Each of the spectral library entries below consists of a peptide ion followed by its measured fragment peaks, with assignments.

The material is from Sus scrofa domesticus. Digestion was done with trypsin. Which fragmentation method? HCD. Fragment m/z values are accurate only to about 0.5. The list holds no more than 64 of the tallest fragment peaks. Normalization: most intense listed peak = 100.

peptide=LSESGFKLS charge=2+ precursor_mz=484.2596
120.2  11
129.2  75
130.1  14
133.1  27
159.1  13
165.0  10
173.1  57 [a2]
175.1  15
179.1  16
183.2  17 [b2-H2O]
199.1  14
201.2  31 [b2]
210.1  11
217.1  12
276.1  20
290.1  11
308.1  17
312.1  12 [b3-H2O]
319.1  11
325.3  11
347.2  38 [y3]
420.2  13
424.0  11
438.3  10
440.8  17
443.9  10
448.0  11
453.6  27
456.3  13 [b5-H2O]
458.8  24
466.2  21
467.3  40
473.1  16
479.3  13
494.3  18 [y4]
511.3  11
517.2  33
525.2  12
533.4  20
538.5  51
547.7  23
551.3  13 [y5]
576.2  13
577.4  10
580.6  10
594.4  23
605.3  100
620.1  11
638.3  24 [y6]
639.3  16
644.3  13
652.2  13
660.7  46
662.3  14
669.3  16
674.4  15
681.3  12
749.4  23 [b7]
750.4  16
767.3  18 [y7]
768.3  15
775.0  17
854.4  27 [y8]
855.4  34
ID confidence: almost certain, 99%

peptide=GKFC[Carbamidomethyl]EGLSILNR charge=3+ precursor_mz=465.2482
129.1  19
133.1  3
143.1  5
165.1  4
173.2  29
175.1  15 [y1]
186.1  9 [b2]
199.2  3
201.2  9
255.1  4
257.1  3
258.3  4
272.1  10 [y2-NH3]
280.1  2
289.2  22 [y2]
290.0  7
308.1  6
309.3  3
315.1  4 [b3-H2O]
333.2  3 [b3]
340.4  3
346.2  3
347.1  6
354.1  3
368.2  4
373.5  3
374.2  3
382.9  11
384.1  3
385.2  7 [y3-NH3]
402.2  100 [y3]
403.2  24 [y3 isotope]
404.3  4
432.3  4
437.2  5
459.1  3
493.4  3 [b4]
494.2  5
498.3  3 [y4-NH3]
515.3  36 [y4]
516.3  10 [y4 isotope]
584.3  4 [y5-H2O]
585.2  3
602.4  70 [y5]
603.4  23 [y5 isotope]
604.3  6
622.3  3 [b5]
661.2  3 [b6-H2O]
662.3  4
663.2  3
679.3  15 [b6]
680.3  5 [b6 isotope]
715.4  3 [y6]
754.5  3
764.4  3
772.4  3 [y7]
792.4  6 [b7]
793.4  3 [b7 isotope]
861.3  8 [b8-H2O]
862.4  3 [b8-H2O isotope]
863.3  4
879.3  7 [b8]
880.3  4 [b8 isotope]
881.4  3
ID confidence: almost certain, 99%

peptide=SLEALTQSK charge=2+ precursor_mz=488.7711
129.1  8 [y1-H2O]
147.1  3 [y1]
155.1  3
166.1  5
173.1  100 [a2]
174.1  11
175.2  7
185.1  3
201.1  36 [b2]
202.2  6
215.2  3
216.2  4 [y2-H2O]
217.1  3
230.1  4
234.2  9 [y2]
243.1  4
264.0  3
268.2  3
272.1  4
273.1  3
289.0  3
301.2  3
314.1  4
325.1  3
326.1  5
327.1  3
329.4  3
330.2  7 [b3]
341.1  3
344.1  4
345.2  7 [y3-NH3]
362.2  7 [y3]
371.1  4
379.3  3
380.3  3
397.1  3
401.0  10
411.1  3
415.3  3
419.0  9
428.2  4
429.2  3
445.2  6
446.2  3
452.7  4
460.2  3
463.3  19 [y4]
464.2  7 [y4 isotope]
470.2  5
471.2  8
479.5  3
480.4  5
483.1  4
543.2  7
543.9  6
576.3  13 [y5]
577.2  6 [y5 isotope]
629.2  3
647.3  22 [y6]
648.4  13
758.3  8
759.5  7
776.4  30 [y7]
777.4  30
ID confidence: almost certain, 99%

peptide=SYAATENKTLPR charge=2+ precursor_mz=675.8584
136.1  11 [Imm-Y]
175.2  6 [y1]
179.1  5
209.2  9
223.1  74 [a2]
237.2  5
250.1  8
251.1  49 [b2]
255.1  6 [y2-NH3]
272.2  22 [y2]
284.1  16
322.1  41 [b3]
337.1  8
353.1  17
354.1  10
355.2  5
372.2  6
381.1  24
382.1  18
385.2  11 [y3]
387.2  10
397.2  10
398.2  65
399.2  7
416.2  12
426.1  100
427.1  11
444.2  42
445.1  5
452.2  11
453.2  7
469.2  12
479.8  10 [y8^2+]
486.3  22 [y4]
487.2  7 [y4 isotope]
497.2  41
498.2  8
506.5  7
515.2  61 [y9^2+]
516.0  12
532.2  7
541.9  11
550.9  46 [y10^2+]
560.3  7
614.4  10 [y5]
623.6  8
630.2  16
631.2  10
632.4  10
636.9  6
645.3  5
647.2  13
657.2  7
658.2  9
666.9  14 [p-H2O^2+]
728.4  26 [y6]
857.5  30 [y7]
858.5  8 [y7 isotope]
958.6  46 [y8]
959.5  18 [y8 isotope]
1029.7  40 [y9]
1030.6  12 [y9 isotope]
1100.6  51 [y10]
1101.6  18 [y10 isotope]
ID confidence: almost certain, 99%